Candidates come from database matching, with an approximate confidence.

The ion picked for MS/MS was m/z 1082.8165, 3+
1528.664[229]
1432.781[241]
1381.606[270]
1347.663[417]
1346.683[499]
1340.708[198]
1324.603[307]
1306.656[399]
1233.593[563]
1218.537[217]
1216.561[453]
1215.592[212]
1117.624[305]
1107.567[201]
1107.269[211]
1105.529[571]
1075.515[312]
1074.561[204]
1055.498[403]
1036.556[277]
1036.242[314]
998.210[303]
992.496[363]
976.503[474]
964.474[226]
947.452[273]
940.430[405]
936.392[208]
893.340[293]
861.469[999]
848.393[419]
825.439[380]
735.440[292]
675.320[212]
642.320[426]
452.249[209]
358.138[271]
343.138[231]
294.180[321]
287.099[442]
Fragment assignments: {"y2": 294.180, "y7": 861.469, "y8": 976.503, "y9": 1105.529, "y10": 1233.593, "y11": 1346.683, "y10-H2O": 1215.592, "y10-NH3": 1216.561, "internal PPNHQT": 675.320}
Best match: SCWPPNHQTPMEEFCIIQEDPDELLFK [uncertain]

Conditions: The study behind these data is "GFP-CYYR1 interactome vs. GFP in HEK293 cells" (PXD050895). Taxonomy: Homo sapiens. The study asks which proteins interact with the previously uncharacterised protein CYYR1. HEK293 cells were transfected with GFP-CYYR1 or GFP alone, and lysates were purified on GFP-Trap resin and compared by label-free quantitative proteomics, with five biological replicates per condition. Experimental condition: strain: HEK293; material: cell lysate; extract: GFP-Trap affinity pull-down. Peptides were produced with trypsin as the protease. Fragmentation: HCD; instrument: Q Exactive HF-X.